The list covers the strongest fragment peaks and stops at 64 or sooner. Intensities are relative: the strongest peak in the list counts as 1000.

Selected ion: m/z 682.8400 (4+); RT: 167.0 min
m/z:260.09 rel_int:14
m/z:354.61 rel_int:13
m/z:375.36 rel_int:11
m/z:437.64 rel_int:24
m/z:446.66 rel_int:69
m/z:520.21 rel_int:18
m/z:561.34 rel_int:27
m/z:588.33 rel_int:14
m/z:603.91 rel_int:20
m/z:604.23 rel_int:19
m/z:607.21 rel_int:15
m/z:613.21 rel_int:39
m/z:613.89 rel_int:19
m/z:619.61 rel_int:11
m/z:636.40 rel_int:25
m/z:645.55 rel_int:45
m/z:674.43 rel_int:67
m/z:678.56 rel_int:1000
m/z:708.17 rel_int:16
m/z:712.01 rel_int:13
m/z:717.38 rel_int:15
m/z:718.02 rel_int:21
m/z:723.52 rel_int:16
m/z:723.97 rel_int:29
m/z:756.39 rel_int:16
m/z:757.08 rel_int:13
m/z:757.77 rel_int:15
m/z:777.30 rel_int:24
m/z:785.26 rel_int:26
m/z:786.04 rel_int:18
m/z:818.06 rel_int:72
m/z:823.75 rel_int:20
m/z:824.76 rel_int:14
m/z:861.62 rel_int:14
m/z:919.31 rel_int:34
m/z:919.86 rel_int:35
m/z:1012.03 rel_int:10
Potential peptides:
1. AKHETPFLDQLESGPWPSFVSDLK: fairly confident, 90%
Chemical formula: C126H186N30O38 | Monoisotopic mass: 2727.3544 Da | Precursor error: -8.6 ppm | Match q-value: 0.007 | Precursor neutral mass: 2727.331 Da | Order taken from the database: A1-W16, V20-K24
Labelled peaks: precursor-H2O++++ at 678.56, y8++ at 446.66, b18+++ at 674.43, b17+++ at 645.55, b16+++ at 613.21, b16++ at 919.31, y5 at 561.34, a6 at 636.40

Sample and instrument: Organism: Desulfobacula toluolica Tol2. The sample: strain: Tol2; material: cells. Proteolytic enzyme: trypsin. MS instrument: Bruker Daltonics amaZon series. Fragments were measured at unit resolution, so match them within 0.5 m/z.